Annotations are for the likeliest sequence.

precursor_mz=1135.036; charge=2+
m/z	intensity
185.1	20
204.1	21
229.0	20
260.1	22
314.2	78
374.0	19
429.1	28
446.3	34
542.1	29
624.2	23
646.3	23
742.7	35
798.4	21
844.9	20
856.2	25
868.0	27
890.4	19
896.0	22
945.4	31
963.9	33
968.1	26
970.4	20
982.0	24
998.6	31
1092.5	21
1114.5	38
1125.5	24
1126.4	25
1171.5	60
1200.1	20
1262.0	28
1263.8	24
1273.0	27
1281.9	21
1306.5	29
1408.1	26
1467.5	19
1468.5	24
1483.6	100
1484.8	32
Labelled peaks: y13 = 1483.6 | b3 = 314.2 | y10 = 1171.5 | y9 = 1114.5 | y13++ = 742.7 | y3 = 446.3 | b5 = 542.1 | y3-NH3 = 429.1 | y2 = 260.1 | b9 = 970.4 | b2 = 185.1
Best hit: IAEVEEDPSQGPQANEEWLK [90%]
Chemical formula: C98H149N25O37
Monoisotopic mass: 2268.0546 Da
Share of listed intensity explained: 40%
Cleavages seen: 9 of 19
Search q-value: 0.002
Observed mass: 2268.057 Da

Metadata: This one is from Xenopus laevis. Experimental condition: material: egg extract; extract: biotinylated H3.3 N-terminal tail peptide pull-down, streptavidin beads. The protease here was trypsin. Run on Orbitrap Fusion, fragmented with HCD. Fragment tolerance: 0.5 m/z.